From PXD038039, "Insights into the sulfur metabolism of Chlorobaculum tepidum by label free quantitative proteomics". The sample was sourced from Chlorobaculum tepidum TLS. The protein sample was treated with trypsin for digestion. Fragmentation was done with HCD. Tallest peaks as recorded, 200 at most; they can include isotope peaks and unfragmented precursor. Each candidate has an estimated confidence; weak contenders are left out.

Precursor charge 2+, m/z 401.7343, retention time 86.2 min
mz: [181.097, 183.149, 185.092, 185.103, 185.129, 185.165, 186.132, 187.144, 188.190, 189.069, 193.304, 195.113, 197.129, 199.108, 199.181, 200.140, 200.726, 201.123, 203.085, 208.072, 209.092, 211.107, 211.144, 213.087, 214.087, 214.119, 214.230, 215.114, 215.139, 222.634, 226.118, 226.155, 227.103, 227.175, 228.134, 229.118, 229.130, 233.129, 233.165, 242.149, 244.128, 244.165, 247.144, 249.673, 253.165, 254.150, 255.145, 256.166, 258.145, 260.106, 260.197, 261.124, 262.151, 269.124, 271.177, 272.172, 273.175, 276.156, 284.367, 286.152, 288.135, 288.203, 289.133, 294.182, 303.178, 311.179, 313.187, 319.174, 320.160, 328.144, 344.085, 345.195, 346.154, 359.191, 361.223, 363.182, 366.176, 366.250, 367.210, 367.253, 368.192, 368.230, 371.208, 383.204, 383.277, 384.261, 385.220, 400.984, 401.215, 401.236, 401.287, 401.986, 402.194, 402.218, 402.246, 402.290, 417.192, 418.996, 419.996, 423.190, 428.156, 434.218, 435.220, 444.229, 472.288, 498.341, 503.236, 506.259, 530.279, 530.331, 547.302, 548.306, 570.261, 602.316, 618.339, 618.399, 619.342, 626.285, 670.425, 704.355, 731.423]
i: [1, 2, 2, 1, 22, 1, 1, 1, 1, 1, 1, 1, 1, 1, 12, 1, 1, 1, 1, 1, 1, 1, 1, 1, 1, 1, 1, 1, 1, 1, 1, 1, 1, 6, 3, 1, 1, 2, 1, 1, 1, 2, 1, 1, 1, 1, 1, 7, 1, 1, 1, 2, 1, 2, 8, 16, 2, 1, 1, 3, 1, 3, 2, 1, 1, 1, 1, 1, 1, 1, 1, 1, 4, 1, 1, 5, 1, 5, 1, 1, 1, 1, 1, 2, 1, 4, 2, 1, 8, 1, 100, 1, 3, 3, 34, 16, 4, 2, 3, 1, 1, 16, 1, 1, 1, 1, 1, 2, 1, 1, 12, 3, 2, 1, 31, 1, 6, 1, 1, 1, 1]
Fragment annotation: 363.182 = y3; 434.218 = y4; 547.302 = y5; 618.339 = y6; 731.423 = y7; 185.129 = b2; 256.166 = b3; 289.133 = y2-NH3; 346.154 = y3-NH3; 417.192 = y4-NH3; 530.279 = y5-NH3; 189.069 = internal GM; 242.149 = internal LAG; 260.106 = internal AGM; 313.187 = internal ALAG; 186.132 = b2 isotope; 435.220 = y4 isotope; 548.306 = y5 isotope; 619.342 = y6 isotope
Call: ALALAGMR - 0.99
Precursor error: +1.2 ppm | Matched intensity: 28% | Bond coverage: 5 of 7 | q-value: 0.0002 | Source protein: Histidinol-phosphate aminotransferase (hisC, Q8KD01) | Protein's organism: Chlorobaculum tepidum | Observed mass: 801.454 Da | Order taken from the database: G6-R8